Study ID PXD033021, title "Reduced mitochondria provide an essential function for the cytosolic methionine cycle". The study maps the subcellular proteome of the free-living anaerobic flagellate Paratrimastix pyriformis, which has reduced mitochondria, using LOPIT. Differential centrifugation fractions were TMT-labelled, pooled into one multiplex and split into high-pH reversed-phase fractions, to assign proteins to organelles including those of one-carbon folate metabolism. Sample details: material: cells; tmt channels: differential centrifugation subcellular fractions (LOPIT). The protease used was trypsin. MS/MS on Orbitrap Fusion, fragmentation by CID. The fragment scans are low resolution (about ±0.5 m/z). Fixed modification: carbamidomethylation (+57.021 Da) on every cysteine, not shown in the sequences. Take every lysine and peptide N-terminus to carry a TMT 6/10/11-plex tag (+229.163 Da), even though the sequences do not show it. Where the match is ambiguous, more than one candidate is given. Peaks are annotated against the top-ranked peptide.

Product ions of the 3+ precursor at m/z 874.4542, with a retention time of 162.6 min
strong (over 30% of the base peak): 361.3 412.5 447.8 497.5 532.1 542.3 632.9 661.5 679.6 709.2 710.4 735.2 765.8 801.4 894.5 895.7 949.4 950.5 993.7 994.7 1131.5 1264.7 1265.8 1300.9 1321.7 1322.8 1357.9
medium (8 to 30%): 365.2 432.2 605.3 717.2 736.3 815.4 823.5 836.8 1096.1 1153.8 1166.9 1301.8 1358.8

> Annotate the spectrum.
mz,ion
361.3,y3
432.2,y4
949.4,y9
1264.7,y12
632.9,y12²⁺
1321.7,y13
661.5,y13²⁺
542.3,b4
823.5,b7
993.7,b9
1153.8,b10
1300.9,b11
1357.9,b12
679.6,b12²⁺
801.4,b14²⁺
836.8,b15²⁺
1131.5,b21²⁺
1166.9,b22²⁺
717.2,y7-H2O
735.2,y7 or y14²⁺
894.5,b8 or b16²⁺
950.5,y9 M+1
994.7,b9 M+1
1265.8,y12 M+1
1301.8,b11 M+1
1358.8,b12 M+1

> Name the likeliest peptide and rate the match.
AAGLPALAVCFGPFADVGM[Oxidation]VAADR
Reliability: 99%

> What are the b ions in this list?
b4, b7, b9, b10, b11, b12, b14, b15, b21 and b22.

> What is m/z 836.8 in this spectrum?
Ion: b15²⁺. m/z: 836.8. Corresponds to the first 15 residues (AAGLPALAVCFGPFA), charge 2+.